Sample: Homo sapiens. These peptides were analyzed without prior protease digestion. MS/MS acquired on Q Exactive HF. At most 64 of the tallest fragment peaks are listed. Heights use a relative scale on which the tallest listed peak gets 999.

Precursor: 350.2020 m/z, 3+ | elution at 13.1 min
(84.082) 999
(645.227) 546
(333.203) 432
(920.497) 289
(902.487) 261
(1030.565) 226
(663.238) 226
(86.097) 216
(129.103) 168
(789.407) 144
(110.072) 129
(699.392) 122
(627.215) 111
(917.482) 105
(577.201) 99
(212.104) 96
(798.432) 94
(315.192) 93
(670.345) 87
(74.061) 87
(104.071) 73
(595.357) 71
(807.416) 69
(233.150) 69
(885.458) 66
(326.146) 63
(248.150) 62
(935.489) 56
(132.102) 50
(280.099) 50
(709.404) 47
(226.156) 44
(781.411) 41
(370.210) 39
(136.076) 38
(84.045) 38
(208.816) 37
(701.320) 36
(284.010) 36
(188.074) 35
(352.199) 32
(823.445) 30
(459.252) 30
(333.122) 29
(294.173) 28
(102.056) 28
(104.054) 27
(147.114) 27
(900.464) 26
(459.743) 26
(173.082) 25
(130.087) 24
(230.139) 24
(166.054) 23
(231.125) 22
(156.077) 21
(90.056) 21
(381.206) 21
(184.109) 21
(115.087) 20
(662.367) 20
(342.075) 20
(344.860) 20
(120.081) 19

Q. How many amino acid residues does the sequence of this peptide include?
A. A total of 9 residues.

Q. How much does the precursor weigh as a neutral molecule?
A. (m/z − 1.00728) × 3 = 1047.584 Da.

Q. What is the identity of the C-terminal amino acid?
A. That is leucine or isoleucine (L/I).

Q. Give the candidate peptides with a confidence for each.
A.
1. KPNNPKHTL (confidence 0.99)

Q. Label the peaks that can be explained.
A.
m/z 84.082: imm(K-NH3)
m/z 920.497: y8
m/z 902.487: y8-H2O
m/z 86.097: imm(L/I)
m/z 110.072: imm(H)
m/z 798.432: b7-H2O
m/z 74.061: imm(T)
m/z 595.357: y5
m/z 233.150: y2
m/z 326.146: internal PNN
m/z 132.102: y1
m/z 709.404: y6
m/z 226.156: b2
m/z 370.210: y3
m/z 352.199: y3-H2O
m/z 823.445: y7
m/z 459.252: b8 2+
m/z 900.464: b8-NH3
m/z 662.367: b6-NH3